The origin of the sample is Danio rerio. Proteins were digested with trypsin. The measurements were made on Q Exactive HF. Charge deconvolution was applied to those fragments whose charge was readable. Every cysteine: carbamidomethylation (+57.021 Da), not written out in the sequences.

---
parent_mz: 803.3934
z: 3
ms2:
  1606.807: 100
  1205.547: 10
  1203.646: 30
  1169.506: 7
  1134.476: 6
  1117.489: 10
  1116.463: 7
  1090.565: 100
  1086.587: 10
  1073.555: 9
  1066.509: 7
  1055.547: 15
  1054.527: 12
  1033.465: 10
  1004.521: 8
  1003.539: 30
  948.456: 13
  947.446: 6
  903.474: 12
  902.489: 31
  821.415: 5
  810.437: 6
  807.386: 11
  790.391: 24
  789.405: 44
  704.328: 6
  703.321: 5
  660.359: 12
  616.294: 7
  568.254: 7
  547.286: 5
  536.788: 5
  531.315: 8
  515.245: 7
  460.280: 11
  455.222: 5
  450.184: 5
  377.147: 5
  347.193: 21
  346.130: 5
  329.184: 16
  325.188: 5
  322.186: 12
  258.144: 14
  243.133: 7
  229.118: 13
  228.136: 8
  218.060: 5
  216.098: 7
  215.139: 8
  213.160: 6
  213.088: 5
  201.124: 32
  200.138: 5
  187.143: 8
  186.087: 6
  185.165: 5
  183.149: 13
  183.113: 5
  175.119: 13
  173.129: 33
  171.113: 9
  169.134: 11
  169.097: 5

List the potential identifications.
SLQADTSNTDTALSTLEEALAEK - 99%

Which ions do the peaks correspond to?
173.129 → a2
183.113 → b2-H2O
187.143 → internal TL-CO
201.124 → b2
215.139 → internal TL
216.098 → internal NT
243.133 → internal LE
258.144 → y2-H2O
329.184 → b3
347.193 → y3
460.280 → y4
515.245 → b5
531.315 → y5
536.788 → y10-H2O²⁺
616.294 → b6
660.359 → y6
703.321 → b7
789.405 → y7
902.489 → y8
1003.539 → y9
1073.555 → y10-NH3
1090.565 → y10
1116.463 → b11-H2O
1134.476 → b11
1203.646 → y11
1205.547 → b12

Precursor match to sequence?
-0.8 ppm, based on a calculated m/z of 803.3940.

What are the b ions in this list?
b2, b3, b5, b6, b7, b11 and b12.

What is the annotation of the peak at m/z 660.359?
The annotation at m/z 660.359 is y6, which stands for the last 6 residues (EALAEK), charge 1+.

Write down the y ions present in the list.
y3, y4, y5, y6, y7, y8, y9, y10 and y11.